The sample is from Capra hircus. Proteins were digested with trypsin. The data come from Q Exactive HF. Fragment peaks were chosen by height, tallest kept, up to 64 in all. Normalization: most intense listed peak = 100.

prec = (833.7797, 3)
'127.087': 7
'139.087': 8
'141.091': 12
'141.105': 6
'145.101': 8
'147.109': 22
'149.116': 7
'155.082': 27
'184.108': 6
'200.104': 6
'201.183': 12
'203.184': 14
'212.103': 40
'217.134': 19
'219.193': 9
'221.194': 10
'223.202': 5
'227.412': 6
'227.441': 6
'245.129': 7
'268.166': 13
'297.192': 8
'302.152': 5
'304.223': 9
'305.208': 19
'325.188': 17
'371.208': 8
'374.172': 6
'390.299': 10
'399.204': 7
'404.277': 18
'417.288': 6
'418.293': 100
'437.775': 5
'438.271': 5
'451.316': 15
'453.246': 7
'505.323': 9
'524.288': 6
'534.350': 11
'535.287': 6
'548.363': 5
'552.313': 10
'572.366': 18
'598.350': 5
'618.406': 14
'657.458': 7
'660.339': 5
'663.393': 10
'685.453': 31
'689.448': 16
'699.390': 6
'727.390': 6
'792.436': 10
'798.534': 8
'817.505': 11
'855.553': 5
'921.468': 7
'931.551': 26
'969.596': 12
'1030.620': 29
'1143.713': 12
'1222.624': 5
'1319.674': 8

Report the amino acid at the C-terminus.
K, lysine.

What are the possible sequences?
[iTRAQ8plex]-LPGLLGNFPGPFEEEM[Oxidation]K[iTRAQ8plex]
Probability correct: 99%

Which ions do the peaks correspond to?
ion	m/z
internal PGL	268.166
whole tag	305.208
a1	390.299
b1	418.293
internal PGLLG	438.271
y1	451.316
y2-CH4SO	534.350
internal PGLLGN	552.313
b3	572.366
y2	598.350
a4	657.458
y3-CH4SO	663.393
b4	685.453
y3	727.390
y4-CH4SO	792.436
b5	798.534
b6	855.553
b7	969.596
y8-CH4SO	1222.624
y9-CH4SO	1319.674